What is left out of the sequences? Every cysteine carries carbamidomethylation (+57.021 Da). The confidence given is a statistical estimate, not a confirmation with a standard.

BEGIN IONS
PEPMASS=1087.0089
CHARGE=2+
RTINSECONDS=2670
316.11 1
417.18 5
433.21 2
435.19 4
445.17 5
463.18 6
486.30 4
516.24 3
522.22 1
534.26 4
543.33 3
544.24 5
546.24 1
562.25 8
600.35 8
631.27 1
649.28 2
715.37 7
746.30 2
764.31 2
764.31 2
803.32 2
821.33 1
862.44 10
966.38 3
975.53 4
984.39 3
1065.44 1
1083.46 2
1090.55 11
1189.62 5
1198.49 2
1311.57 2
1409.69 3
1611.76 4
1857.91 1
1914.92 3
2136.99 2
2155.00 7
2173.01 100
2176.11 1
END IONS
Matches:
1. EEGFVSDGYVDIFDGGPTLR - 99%
PTMs: none
Molecular formula: C97H141N23O34
Error: +1.0 ppm
Share of listed intensity explained: 89%
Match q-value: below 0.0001
From protein: Arginine N-succinyltransferase, beta chain (CCNA_00617, A0A0H3C7E0)
Residues: 253-272
Species: Caulobacter vibrioides
Observed mass: 2172.003 Da
Stretches of unproven order: P17-R20
Fragment assignments:
b_3: 316.11
internal-EGFV: 433.21
a_4: 435.19
b_4-H2O: 445.17
b_4: 463.18
y_4: 486.30
a_5: 534.26
y_5: 543.33
b_5-H2O: 544.24
b_5: 562.25
y_6: 600.35
b_6-H2O: 631.27
b_6: 649.28
y_7: 715.37
b_7-H2O: 746.30
b_7: 764.31
b_8-H2O: 803.32
b_8: 821.33
y_8: 862.44
b_9-H2O: 966.38
y_9: 975.53
b_9: 984.39
b_10: 1083.46
y_10: 1090.55
y_11: 1189.62
b_11: 1198.49
b_12: 1311.57
y_15: 1611.76
y_17: 1857.91
y_18: 1914.92
parent: 2173.01

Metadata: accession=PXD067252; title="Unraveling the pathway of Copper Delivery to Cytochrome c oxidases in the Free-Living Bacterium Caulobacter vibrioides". Origin (species): Caulobacter vibrioides NA1000. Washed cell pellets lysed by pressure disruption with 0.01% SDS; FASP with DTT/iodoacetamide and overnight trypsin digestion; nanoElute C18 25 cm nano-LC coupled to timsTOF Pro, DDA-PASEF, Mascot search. Conditions of this sample: strain: NA1000; material: whole cells. Proteins were cut into peptides with trypsin. The experiment used timsTOF Pro as its mass spectrometer.